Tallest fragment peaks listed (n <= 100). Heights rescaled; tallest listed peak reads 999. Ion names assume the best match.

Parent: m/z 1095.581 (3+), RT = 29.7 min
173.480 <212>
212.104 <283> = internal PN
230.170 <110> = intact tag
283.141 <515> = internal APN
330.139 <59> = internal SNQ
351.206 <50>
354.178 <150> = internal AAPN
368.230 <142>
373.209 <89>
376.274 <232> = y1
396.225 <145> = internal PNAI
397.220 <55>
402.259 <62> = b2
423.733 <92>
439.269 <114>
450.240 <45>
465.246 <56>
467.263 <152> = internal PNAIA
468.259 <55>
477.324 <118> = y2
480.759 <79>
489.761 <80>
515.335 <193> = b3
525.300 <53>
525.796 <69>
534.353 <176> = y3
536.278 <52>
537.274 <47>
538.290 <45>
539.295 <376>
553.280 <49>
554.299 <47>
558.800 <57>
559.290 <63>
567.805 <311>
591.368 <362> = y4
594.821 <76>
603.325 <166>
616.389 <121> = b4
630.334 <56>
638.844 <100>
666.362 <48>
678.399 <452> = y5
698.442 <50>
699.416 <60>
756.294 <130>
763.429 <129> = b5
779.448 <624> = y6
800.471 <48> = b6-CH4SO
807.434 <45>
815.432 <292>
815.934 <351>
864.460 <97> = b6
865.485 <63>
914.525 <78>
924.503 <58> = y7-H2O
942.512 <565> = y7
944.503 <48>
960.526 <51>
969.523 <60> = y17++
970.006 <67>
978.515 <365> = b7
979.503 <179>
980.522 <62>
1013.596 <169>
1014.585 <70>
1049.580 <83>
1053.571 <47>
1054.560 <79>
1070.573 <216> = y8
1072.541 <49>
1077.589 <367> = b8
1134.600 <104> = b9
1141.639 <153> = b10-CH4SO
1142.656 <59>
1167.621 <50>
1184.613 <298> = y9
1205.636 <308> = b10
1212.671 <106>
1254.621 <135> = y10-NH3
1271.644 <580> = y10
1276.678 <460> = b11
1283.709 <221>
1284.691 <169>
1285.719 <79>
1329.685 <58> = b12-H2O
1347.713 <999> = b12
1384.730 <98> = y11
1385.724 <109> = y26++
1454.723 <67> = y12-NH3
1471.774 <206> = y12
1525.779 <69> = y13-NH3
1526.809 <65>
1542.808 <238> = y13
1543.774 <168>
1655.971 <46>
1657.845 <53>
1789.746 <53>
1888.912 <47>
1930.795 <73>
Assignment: [+229.1629]-TALTM[+15.9949]TNVGAAAPNAIASLSNQYTSGGTK[+229.1629]
Estimated probability: 0.99
Competing matches: none
Mods: a TMT 6/10/11-plex tag on the N-terminus, oxidation on M5 and a TMT 6/10/11-plex tag on K29
Calculated mass: 3283.7124 Da
Intensity explained: 62%
Backbone bonds with an ion: 24 of 28
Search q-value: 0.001
Precursor neutral mass: 3283.721 Da

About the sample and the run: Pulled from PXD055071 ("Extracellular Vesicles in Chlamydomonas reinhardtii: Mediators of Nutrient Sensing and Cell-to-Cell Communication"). Sample species: Chlamydomonas reinhardtii. Sample details: material: extracellular vesicles from culture medium. Protein cleavage by trypsin. Mass spectrometer Orbitrap Fusion, fragmentation HCD.